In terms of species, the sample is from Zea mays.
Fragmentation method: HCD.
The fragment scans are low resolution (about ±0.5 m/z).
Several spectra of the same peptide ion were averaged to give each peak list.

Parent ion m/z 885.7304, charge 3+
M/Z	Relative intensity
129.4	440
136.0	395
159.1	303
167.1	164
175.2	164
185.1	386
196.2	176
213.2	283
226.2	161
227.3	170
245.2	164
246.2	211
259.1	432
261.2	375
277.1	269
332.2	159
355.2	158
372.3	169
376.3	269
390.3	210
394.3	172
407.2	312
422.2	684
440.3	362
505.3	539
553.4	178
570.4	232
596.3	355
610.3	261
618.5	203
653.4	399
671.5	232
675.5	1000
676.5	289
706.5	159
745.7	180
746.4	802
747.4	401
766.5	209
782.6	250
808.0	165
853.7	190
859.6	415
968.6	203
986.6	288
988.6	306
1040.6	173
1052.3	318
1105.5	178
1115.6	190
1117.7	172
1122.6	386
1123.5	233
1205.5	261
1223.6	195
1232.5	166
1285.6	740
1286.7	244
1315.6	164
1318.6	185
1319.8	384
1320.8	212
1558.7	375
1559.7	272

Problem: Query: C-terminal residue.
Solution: K (lysine).

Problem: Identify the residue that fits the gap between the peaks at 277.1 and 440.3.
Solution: The observed gap, 163.2, agrees with the residue mass of tyrosine (Y), 163.1.

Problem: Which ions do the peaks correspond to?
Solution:
  136.0 Imm-Y
  261.2 y2+
  277.1 b2+
  372.3 y3-H2O+
  390.3 y3+
  422.2 b3-H2O+
  440.3 b3+
  505.3 y4+
  553.4 b4+
  618.5 y5+
  675.5 y6+
  676.5 y6+ isotope
  746.4 y7+
  747.4 y7+ isotope
  859.6 y8+
  988.6 y9+
  1052.3 y19++
  1117.7 y10+
  1122.6 b9+
  1123.5 b9+ isotope
  1205.5 b10-H2O+
  1223.6 b10+
  1232.5 y11+
  1319.8 y12+
  1320.8 y12+ isotope

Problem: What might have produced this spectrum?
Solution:
1) EM(ox)YLPGHDYTISDEELAGIDENK 0.99